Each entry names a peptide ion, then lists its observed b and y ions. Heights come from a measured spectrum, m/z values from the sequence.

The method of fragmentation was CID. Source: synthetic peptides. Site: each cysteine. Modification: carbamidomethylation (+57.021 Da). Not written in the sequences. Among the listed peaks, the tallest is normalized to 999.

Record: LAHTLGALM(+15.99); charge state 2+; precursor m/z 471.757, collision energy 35
```text
> 777.462  999 b8
> 758.387  20 y7
> 664.378  450 b7
> 621.328  50 y6
> 593.341  80 b6
> 536.319  120 b5
> 520.280  40 y5
> 423.235  80 b4
> 415.215  20 y8^2+
> 407.196  150 y4
> 389.235  50 b8^2+
> 379.697  30 y7^2+
> 350.174  50 y3
> 322.187  50 b3
> 279.137  380 y2
> 185.128  10 b2
> 166.053  480 y1
```

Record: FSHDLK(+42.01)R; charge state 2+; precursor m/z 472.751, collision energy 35
```text
> 797.426  10 y6
> 770.383  30 b6
> 710.394  80 y5
> 600.278  10 b5
> 573.336  220 y4
> 487.194  30 b4
> 458.309  90 y3
> 399.217  150 y6^2+
> 372.167  50 b3
> 355.701  999 y5^2+
> 345.224  30 y2
> 235.108  20 b2
> 175.119  20 y1
```

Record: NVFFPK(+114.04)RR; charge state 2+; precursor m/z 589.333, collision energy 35
```text
> 1063.616  20 y7
> 1003.547  669 b7
> 964.548  120 y6
> 847.446  60 b6
> 817.479  120 y5
> 670.411  320 y4
> 605.308  30 b5
> 573.358  280 y3
> 532.312  999 y7^2+
> 508.255  100 b4
> 502.277  60 b7^2+
> 482.777  729 y6^2+
> 409.243  360 y5^2+
> 361.187  919 b3
> 335.709  210 y4^2+
> 331.220  40 y2
> 214.119  310 b2
> 175.119  350 y1
```

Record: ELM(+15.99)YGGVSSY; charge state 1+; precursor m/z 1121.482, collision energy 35
```text
> 940.408  430 b9
> 879.355  180 y8
> 853.376  350 b8
> 766.344  999 b7
> 732.320  300 y7
> 667.276  120 b6
> 610.254  70 b5
> 569.257  80 y6
> 553.233  40 b4
> 512.235  20 y5
> 390.169  20 b3
```

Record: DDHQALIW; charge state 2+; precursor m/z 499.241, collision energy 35
```text
> 793.384  999 b7
> 680.300  230 b6
> 567.216  30 b5
> 431.265  20 y3
> 397.196  30 b7^2+
> 318.181  170 y2
> 205.097  360 y1
```

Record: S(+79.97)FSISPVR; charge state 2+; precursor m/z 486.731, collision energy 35
```text
> 658.388  190 y6
> 602.222  70 b5
> 571.356  230 y5
> 515.190  200 b4
> 458.272  999 y4
> 403.232  30 y7^2+
> 402.106  170 b3
> 371.240  160 y3
> 315.074  150 b2
> 286.182  10 y5^2+
> 229.640  60 y4^2+
> 175.119  30 y1
```

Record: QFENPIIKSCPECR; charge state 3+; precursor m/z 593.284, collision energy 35
```text
> 970.536  30 b8
> 825.392  40 y13^2+
> 808.308  270 y6
> 802.366  10 b13^2+
> 751.858  110 y12^2+
> 729.357  50 b6
> 722.350  70 b12^2+
> 721.276  150 y5
> 687.337  909 y11^2+
> 657.829  10 b11^2+
> 630.315  20 y10^2+
> 616.273  20 b5
> 609.303  10 b10^2+
> 581.789  410 y9^2+
> 561.245  999 y4
> 529.287  90 b9^2+
> 519.220  30 b4
> 485.771  60 b8^2+
> 468.705  20 y7^2+
> 464.192  30 y3
> 405.177  120 b3
> 361.141  80 y5^2+
> 335.150  100 y2
> 281.126  90 y4^2+
> 276.134  30 b2
> 175.119  10 y1
```

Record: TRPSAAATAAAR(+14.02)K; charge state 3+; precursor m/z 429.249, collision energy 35
```text
> 827.437  40 b9
> 756.400  120 b8
> 702.426  60 y7
> 655.352  509 b7
> 631.389  220 y6
> 584.315  390 b6
> 570.318  210 b12^2+
> 530.341  619 y5
> 514.796  360 y11^2+
> 513.278  200 b5
> 485.259  40 b11^2+
> 466.270  30 y10^2+
> 459.304  999 y4
> 449.741  40 b10^2+
> 442.241  50 b4
> 414.222  380 b9^2+
> 388.267  380 y3
> 387.235  50 y8^2+
> 378.704  529 b8^2+
> 355.209  30 b3
> 351.716  400 y7^2+
> 328.180  280 b7^2+
> 317.230  90 y2
> 316.198  400 y6^2+
> 292.661  100 b6^2+
> 265.674  230 y5^2+
> 258.156  100 b2
> 257.143  30 b5^2+
> 230.156  110 y4^2+
> 221.624  10 b4^2+
> 194.637  10 y3^2+
> 159.118  50 y2^2+
> 147.113  40 y1
> 129.582  30 b2^2+
```

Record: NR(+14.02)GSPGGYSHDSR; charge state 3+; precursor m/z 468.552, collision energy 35
```text
> 890.411  80 b9
> 878.375  20 y8
> 821.354  20 y7
> 803.379  130 b8
> 764.332  20 y6
> 640.316  250 b7
> 615.268  20 b12^2+
> 601.269  350 y5
> 583.295  80 b6
> 571.752  999 b11^2+
> 560.244  50 y11^2+
> 531.734  20 y10^2+
> 526.273  10 b5
> 514.237  260 y4
> 488.218  60 y9^2+
> 445.709  120 b9^2+
> 439.691  30 y8^2+
> 429.220  130 b4
> 411.180  80 y7^2+
> 402.193  120 b8^2+
> 382.670  100 y6^2+
> 377.178  160 y3
> 342.188  10 b3
> 320.662  80 b7^2+
> 301.138  200 y5^2+
> 292.151  40 b6^2+
> 285.167  10 b2
> 263.640  40 b5^2+
> 262.151  559 y2
> 257.622  120 y4^2+
> 175.119  20 y1
```